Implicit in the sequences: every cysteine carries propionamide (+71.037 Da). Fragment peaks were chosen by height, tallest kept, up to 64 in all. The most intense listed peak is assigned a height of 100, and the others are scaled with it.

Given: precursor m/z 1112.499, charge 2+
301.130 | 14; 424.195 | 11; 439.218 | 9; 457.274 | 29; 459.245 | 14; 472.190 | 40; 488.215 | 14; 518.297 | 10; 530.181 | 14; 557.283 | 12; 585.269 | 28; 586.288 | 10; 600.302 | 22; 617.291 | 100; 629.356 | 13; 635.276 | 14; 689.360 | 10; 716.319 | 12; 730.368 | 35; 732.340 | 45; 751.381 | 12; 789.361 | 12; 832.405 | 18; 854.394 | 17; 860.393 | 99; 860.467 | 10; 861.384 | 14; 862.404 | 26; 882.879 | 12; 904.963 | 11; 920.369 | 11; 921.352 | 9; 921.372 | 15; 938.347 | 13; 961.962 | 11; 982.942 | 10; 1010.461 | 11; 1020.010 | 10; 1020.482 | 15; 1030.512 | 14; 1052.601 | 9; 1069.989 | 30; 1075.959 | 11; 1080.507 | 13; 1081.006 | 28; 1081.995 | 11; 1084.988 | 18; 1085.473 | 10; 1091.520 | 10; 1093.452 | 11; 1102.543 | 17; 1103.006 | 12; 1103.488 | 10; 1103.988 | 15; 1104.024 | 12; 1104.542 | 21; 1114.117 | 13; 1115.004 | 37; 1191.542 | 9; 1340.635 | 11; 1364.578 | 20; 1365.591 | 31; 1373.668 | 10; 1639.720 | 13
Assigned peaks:
920.369: y8+
1364.578: y12+
1639.720: y14+
472.190: b4+
585.269: b5+
732.340: b6+
860.393: b7+
1191.542: b10+
832.405: a7+
1103.488: prec-H2O++
1103.988: prec-NH3++
1365.591: y12+ isotope
Sequence: CPEALFQPSFLGM[Oxidation]ESCGIH (tentative)
Precursor neutral mass: 2222.983 Da

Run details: Source species: Homo sapiens. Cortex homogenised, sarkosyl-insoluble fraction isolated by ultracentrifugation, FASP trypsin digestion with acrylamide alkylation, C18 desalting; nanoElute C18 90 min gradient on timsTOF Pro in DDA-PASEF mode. Experimental condition: material: cerebral cortex; clinical group: chronic traumatic encephalopathy; extract: sarkosyl-insoluble fraction. Proteolysis: trypsin. The mass spectrometer used for acquisition was timsTOF Pro.